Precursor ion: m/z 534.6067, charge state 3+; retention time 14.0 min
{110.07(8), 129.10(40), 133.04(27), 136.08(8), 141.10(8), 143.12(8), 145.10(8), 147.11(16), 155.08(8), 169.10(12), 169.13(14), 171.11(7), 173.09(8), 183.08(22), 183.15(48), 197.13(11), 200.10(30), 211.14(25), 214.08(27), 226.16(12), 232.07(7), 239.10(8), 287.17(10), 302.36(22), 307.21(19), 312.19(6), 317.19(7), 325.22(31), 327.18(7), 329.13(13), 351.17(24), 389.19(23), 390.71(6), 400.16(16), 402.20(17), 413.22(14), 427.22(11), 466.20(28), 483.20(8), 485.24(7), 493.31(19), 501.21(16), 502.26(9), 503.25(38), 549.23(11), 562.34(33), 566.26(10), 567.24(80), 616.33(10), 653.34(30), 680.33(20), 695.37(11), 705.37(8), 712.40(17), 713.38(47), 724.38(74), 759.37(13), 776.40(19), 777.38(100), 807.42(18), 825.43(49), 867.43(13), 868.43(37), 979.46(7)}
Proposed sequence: KPVPAC[Carbamidomethyl]ATPITN[Deamidated]GM[Oxidation]K (prob. 0.99)
Mods: carbamidomethylation on C6, deamidation on N12 and oxidation on M14; Chemical formula: C68H116N18O22S2; Calculated mass: 1600.7953 Da; Explained intensity: 75%; Bond coverage: 11 of 14; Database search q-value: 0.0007
Peak identities: 147.11 (y1); 351.17 (y3); 466.20 (y4); 567.24 (y5); 680.33 (y6); 777.38 (y7); 389.19 (y7^2+); 226.16 (b2); 325.22 (b3); 493.31 (b5); 653.34 (b6); 327.18 (b6^2+); 724.38 (b7); 825.43 (b8); 413.22 (b8^2+); 129.10 (y1-18); 287.17 (y3-64); 402.20 (y4-64); 503.25 (y5-64); 549.23 (y5-18); 616.33 (y6-64); 713.38 (y7-64); 759.37 (y7-18); 307.21 (b3-18); 807.42 (b8-18); 141.10 (int(PA-28)); 145.10 (int(AT-28)); 155.08 (int(AT-18)); 169.10 (int(PA)); 169.13 (int(PV-28)); 173.09 (int(AT)); 183.15 (int(PI-28)); 197.13 (int(PV)); 211.14 (int(PI)); 232.07 (int(AC[Carbamidomethyl])); 312.19 (int(TPI)); 329.13 (int(PAC[Carbamidomethyl])); 400.16 (int(PAC[Carbamidomethyl]A)); 427.22 (int(PITN[Deamidated])); 501.21 (int(PAC[Carbamidomethyl]AT)); 133.04 (C(cam) immonium)

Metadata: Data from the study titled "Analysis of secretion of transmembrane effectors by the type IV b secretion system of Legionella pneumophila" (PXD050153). Material from Legionella pneumophila was analysed. Proteins were digested with trypsin. Instrument: Q Exactive (fragmentation by HCD).